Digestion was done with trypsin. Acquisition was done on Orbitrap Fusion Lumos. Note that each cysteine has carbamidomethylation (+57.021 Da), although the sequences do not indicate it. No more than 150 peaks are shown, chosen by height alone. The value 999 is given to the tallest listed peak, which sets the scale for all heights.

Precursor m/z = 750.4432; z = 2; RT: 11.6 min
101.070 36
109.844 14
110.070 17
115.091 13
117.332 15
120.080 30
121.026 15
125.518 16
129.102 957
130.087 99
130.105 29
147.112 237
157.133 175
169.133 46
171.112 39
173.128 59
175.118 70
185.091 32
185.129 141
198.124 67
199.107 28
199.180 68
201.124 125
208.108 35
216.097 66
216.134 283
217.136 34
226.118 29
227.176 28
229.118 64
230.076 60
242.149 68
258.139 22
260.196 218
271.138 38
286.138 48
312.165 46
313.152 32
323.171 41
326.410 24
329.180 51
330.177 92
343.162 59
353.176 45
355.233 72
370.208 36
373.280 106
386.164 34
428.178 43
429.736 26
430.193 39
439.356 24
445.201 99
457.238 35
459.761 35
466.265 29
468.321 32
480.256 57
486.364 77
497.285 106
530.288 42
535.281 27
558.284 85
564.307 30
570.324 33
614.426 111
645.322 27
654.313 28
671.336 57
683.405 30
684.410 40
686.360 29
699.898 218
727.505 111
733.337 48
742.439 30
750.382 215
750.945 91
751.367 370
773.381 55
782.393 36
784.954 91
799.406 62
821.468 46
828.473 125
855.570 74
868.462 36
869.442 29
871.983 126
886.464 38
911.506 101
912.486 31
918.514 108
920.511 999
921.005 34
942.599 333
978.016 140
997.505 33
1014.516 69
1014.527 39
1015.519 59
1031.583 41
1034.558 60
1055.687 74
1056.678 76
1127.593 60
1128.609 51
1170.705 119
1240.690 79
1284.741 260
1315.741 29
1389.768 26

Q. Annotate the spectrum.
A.
m/z 101.070: Imm-Q
m/z 129.102: y1-H2O
m/z 130.087: y1-NH3
m/z 130.105: y1-H2O iso1
m/z 147.112: y1
m/z 198.124: b2-H2O
m/z 199.107: b2-NH3
m/z 216.134: b2
m/z 217.136: b2 iso1
m/z 260.196: y2
m/z 312.165: b3-H2O
m/z 313.152: b3-NH3
m/z 329.180: int. LSQ
m/z 330.177: b3
m/z 343.162: int. NDL
m/z 355.233: int. LQL
m/z 370.208: int. QLQ
m/z 373.280: y3
m/z 428.178: b4-NH3
m/z 430.193: int. NDLS
m/z 445.201: b4
m/z 457.238: int. SQLQ
m/z 468.321: int. LQLL
m/z 486.364: y4
m/z 558.284: b5
m/z 564.307: b10^2+
m/z 614.426: y5
m/z 645.322: b6
m/z 727.505: y6
m/z 773.381: b7
m/z 855.570: y7
m/z 868.462: b8-H2O
m/z 869.442: b8-NH3
m/z 886.464: b8
m/z 942.599: y8
m/z 997.505: b9-NH3
m/z 1014.527: b9
m/z 1055.687: y9
m/z 1127.593: b10
m/z 1170.705: y10
m/z 1240.690: b11
m/z 1284.741: y11

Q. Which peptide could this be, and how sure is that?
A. SKNDLSQLQLLIK (prob. 99%)

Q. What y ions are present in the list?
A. y1, y2, y3, y4, y5, y6, y7, y8, y9, y10 and y11.

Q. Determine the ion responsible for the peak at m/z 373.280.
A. The ion y3 gives the peak at m/z 373.280; it corresponds to the last 3 residues (LIK), charge 1+.

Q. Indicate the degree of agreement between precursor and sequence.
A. The calculated m/z equals 750.4432; accordingly, the error equals 0.0 ppm.